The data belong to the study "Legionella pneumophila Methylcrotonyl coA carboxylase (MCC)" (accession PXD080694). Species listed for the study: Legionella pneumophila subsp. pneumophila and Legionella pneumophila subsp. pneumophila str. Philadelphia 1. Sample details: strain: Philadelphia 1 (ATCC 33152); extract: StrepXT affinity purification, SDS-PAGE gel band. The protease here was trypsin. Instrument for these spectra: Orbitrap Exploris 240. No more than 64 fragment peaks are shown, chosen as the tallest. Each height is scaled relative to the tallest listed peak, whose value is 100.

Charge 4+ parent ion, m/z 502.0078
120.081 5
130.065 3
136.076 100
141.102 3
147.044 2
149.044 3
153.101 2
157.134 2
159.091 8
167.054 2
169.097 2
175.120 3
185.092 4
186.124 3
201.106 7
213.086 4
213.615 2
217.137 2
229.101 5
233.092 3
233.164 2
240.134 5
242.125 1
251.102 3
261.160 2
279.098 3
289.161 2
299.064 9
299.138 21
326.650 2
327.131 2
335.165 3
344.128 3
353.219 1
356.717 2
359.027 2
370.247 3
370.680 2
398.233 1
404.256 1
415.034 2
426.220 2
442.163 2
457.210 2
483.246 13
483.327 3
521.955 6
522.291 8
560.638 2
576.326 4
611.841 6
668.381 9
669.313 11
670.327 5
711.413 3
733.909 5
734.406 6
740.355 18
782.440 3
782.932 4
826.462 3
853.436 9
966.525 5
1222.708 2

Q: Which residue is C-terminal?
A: R, that is, arginine.

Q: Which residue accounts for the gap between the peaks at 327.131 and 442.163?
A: The residue matching the gap of 115.032 is aspartate (D), residue mass 115.027.

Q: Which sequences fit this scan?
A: YYDPMIAK[Carbamidomethyl]LIAWGHNR
ID confidence: 90%

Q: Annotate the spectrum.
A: 175.120 = y(1) | 289.161 = y(2) | 426.220 = y(3) | 213.615 = y(3)(2+) | 483.246 = y(4) | 242.125 = y(4)(2+) | 669.313 = y(5) | 335.165 = y(5)(2+) | 740.355 = y(6) | 370.680 = y(6)(2+) | 853.436 = y(7) | 966.525 = y(8) | 576.326 = y(9)(2+) | 611.841 = y(10)(2+) | 668.381 = y(11)(2+) | 733.909 = y(12)(2+) | 782.440 = y(13)(2+) | 521.955 = y(13)(3+) | 327.131 = b(2) | 442.163 = b(3) | 326.650 = y(5)-17(2+) | 299.138 = a(2) | 185.092 = int. DP-28 | 201.106 = int. PM-28 | 213.086 = int. DP | 229.101 = int. PM | 251.102 = int. YD-28 | 279.098 = int. YD | 344.128 = int. DPM | 370.247 = int. IAK[Carbamidomethyl] | 457.210 = int. DPMI | 483.327 = int. IAK[Carbamidomethyl]L | 136.076 = Imm-Y | 159.091 = Imm-W | 522.291 = y(13)(3+)+i | 734.406 = y(12)(2+)+i

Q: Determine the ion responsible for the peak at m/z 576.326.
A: m/z 576.326, ion y(9)(2+), the last 9 residues (KLIAWGHNR), charge 2+.

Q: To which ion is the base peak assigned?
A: The annotation at m/z 136.076 is Imm-Y, which stands for the immonium ion of tyrosine.

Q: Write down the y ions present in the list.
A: y1, y2, y3, y4, y5, y6, y7, y8, y9, y10, y11, y12 and y13.